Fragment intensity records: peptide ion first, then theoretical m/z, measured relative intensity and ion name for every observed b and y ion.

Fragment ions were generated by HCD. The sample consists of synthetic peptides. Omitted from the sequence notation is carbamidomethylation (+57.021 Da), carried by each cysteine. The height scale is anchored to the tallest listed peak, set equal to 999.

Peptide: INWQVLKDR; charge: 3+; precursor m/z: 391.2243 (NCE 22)
> 758.452 44 y6+
> 641.341 4 b5+
> 630.393 59 y5+
> 542.272 4 b4+
> 531.325 50 y4+
> 529.791 999 y8++
> 499.277 7 b8++
> 472.769 464 y7++
> 418.241 30 y3+
> 414.214 10 b3+
> 379.730 38 y6++
> 315.700 9 y5++
> 290.146 16 y2+
> 266.166 6 y4++
> 228.134 61 b2+
> 209.624 4 y3++
> 175.119 24 y1+

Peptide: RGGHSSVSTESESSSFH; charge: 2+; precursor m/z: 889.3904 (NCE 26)
> 1622.704 364 b16+
> 1475.636 92 b15+
> 1388.604 87 b14+
> 1370.571 36 y13+
> 1301.572 64 b13+
> 1283.539 42 y12+
> 1214.540 169 b12+
> 1097.438 90 y10+
> 1085.497 64 b11+
> 1010.406 47 y9+
> 998.465 170 b10+
> 909.358 36 y8+
> 869.422 51 b9+
> 811.856 89 b16++
> 780.316 121 y7+
> 768.375 42 b8+
> 738.321 93 b15++
> 693.284 53 y6+
> 685.789 73 y13++
> 681.343 150 b7+
> 651.289 111 b13++
> 642.273 51 y12++
> 607.773 69 b12++
> 598.757 64 y11++
> 582.274 26 b6+
> 564.241 187 y5+
> 495.242 49 b5+
> 477.209 96 y4+
> 408.210 48 b4+
> 390.177 116 y3+
> 303.145 292 y2+
> 156.077 999 y1+

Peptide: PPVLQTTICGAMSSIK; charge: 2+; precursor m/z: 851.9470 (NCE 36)
> 1409.713 176 y13+
> 1168.570 587 y11+
> 1138.593 526 b11+
> 1067.555 667 b10+
> 1067.522 667 y10+
> 853.391 511 y8+
> 850.503 409 b8+
> 737.419 176 b7+
> 693.360 151 y7+
> 636.372 203 b6+
> 535.324 428 b5+
> 434.261 468 y4+
> 407.265 564 b4+
> 347.229 198 y3+
> 294.181 714 b3+
> 260.197 146 y2+
> 195.113 176 b2+
> 147.113 999 y1+

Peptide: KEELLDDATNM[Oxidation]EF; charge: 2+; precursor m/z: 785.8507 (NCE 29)
> 1276.573 96 b11+
> 1129.537 400 b10+
> 1015.494 442 b9+
> 914.447 484 b8+
> 843.409 405 b7+
> 728.383 468 b6+
> 657.255 88 y5+
> 638.790 999 b11++
> 613.356 701 b5+
> 565.272 102 b10++
> 500.271 435 b4+
> 442.164 440 y3+
> 387.187 196 b3+
> 295.129 151 y2+
> 258.145 144 b2+
> 166.086 281 y1+

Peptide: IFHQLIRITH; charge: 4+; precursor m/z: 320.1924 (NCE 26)
> 880.536 45 y7+
> 752.478 73 y6+
> 639.394 66 y5+
> 509.301 285 y8++
> 440.772 291 y7++
> 388.893 939 y9+++
> 376.742 92 y6++
> 370.208 14 y3+
> 339.870 999 y8+++
> 320.200 47 y5++
> 263.658 21 y4++
> 199.613 13 b3++
> 156.077 222 y1+

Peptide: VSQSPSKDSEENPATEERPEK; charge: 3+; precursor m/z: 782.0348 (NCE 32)
> 1515.692 50 y13+
> 1299.618 33 y11+
> 1288.565 448 b12+
> 1174.522 272 b11+
> 1170.575 121 y10+
> 1123.014 102 y20++
> 1099.496 59 b20++
> 1079.498 35 y19++
> 1056.532 926 y9+
> 1045.480 188 b10+
> 1015.469 350 y18++
> 986.448 54 b18++
> 971.953 534 y17++
> 959.479 403 y8+
> 923.427 101 y16++
> 916.437 47 b9+
> 888.442 999 y7+
> 879.911 56 y15++
> 829.405 101 b8+
> 815.863 41 y14++
> 787.394 296 y6+
> 693.313 79 b13++
> 658.352 251 y5+
> 644.786 196 b12++
> 587.765 131 b11++
> 586.283 101 b6+
> 585.791 130 y10++
> 528.770 947 y9++
> 523.243 38 b10++
> 480.243 41 y8++
> 444.725 91 y7++
> 402.198 172 b4+
> 373.208 116 y3+
> 315.166 74 b3+
> 187.108 146 b2+
> 147.113 63 y1+

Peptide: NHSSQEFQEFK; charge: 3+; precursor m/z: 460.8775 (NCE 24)
> 827.393 425 y6+
> 698.351 999 y5+
> 683.274 935 b6+
> 554.232 654 b5+
> 551.282 934 y4+
> 426.173 326 b4+
> 423.224 303 y3+
> 349.679 342 y5++
> 342.141 196 b6++
> 339.141 207 b3+
> 294.181 346 y2+
> 277.620 132 b5++
> 252.109 446 b2+
> 147.113 575 y1+

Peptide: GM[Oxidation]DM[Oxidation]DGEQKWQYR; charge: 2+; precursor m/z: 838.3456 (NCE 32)
> 1209.565 677 y9+
> 1094.538 597 y8+
> 908.474 503 y6+
> 780.415 413 y5+
> 736.317 286 y11++
> 652.320 999 y4+
> 605.286 267 y9++
> 547.773 497 y8++
> 466.241 820 y3+
> 338.182 440 y2+
> 320.091 384 b3+
> 205.064 209 b2+
> 175.119 416 y1+

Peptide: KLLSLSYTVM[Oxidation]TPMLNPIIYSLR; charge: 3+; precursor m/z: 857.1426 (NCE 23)
> 1481.774 71 b13+
> 1417.787 58 y12+
> 1316.740 518 y11+
> 1253.681 355 b11+
> 1219.687 65 y10+
> 1198.154 44 b21++
> 1152.633 127 b10+
> 1088.646 170 y9+
> 1008.021 46 y17++
> 1005.598 235 b9+
> 975.562 554 y8+
> 906.529 52 b8+
> 903.481 49 b16++
> 861.519 999 y7+
> 854.954 211 b15++
> 832.449 91 y14++
> 797.933 79 b14++
> 782.915 40 y13++
> 764.466 54 y6+
> 741.391 157 b13++
> 709.397 152 y12++
> 675.871 85 b12++
> 658.873 650 y11++
> 651.382 163 y5+
> 627.344 143 b11++
> 576.820 104 b10++
> 555.386 70 b5+
> 538.298 163 y4+
> 488.285 58 y8++
> 431.263 229 y7++
> 375.235 71 y3+
> 175.119 63 y1+

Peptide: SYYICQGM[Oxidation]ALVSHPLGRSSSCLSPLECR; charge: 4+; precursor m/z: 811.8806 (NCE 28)
> 1279.617 64 y23++
> 1215.588 72 y22++
> 1113.560 233 y20++
> 1078.041 236 y19++
> 1021.499 455 y18++
> 971.965 674 y17++
> 928.449 223 y16++
> 906.757 60 y24+++
> 859.919 999 y15++
> 853.414 86 y23+++
> 811.393 139 y14++
> 810.728 52 y22+++
> 761.361 62 y6+
> 754.851 53 y13++
> 681.335 70 y18+++
> 674.329 191 y5+
> 414.166 389 b3+
> 335.150 235 y2+
> 251.103 719 b2+
> 175.119 412 y1+
> 168.078 26 y2++

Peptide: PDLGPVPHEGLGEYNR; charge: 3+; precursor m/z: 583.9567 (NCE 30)
> 1171.549 320 y10+
> 1074.496 68 y9+
> 937.437 235 y8+
> 826.905 455 y15++
> 808.395 230 y7+
> 769.392 460 y14++
> 751.373 47 y6+
> 712.849 460 y13++
> 684.339 210 y12++
> 638.289 174 y5+
> 635.812 37 y11++
> 586.278 999 y10++
> 579.314 115 b6+
> 537.752 132 y9++
> 500.248 44 b10++
> 480.245 36 b5+
> 471.738 89 b9++
> 452.225 58 y3+
> 407.216 66 b8++
> 383.193 98 b4+
> 326.171 152 b3+
> 213.087 639 b2+
> 175.119 75 y1+

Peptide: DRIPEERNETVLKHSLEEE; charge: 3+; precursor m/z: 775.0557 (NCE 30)
> 1026.516 64 y17++
> 984.500 65 y8+
> 969.974 91 y16++
> 959.511 104 b16++
> 902.969 108 b15++
> 896.458 57 b7+
> 871.416 84 y7+
> 859.453 197 b14++
> 856.926 221 y14++
> 792.405 97 y13++
> 790.923 999 b13++
> 743.321 376 y6+
> 740.357 120 b6+
> 726.876 572 b12++
> 670.334 196 b11++
> 657.333 67 y11++
> 620.799 113 b10++
> 611.315 468 b5+
> 606.262 61 y5+
> 570.276 229 b9++
> 505.754 38 b8++
> 448.733 87 b7++
> 406.146 37 y3+
> 385.219 99 b3+
> 277.103 119 y2+
> 272.135 157 b2+
> 148.060 203 y1+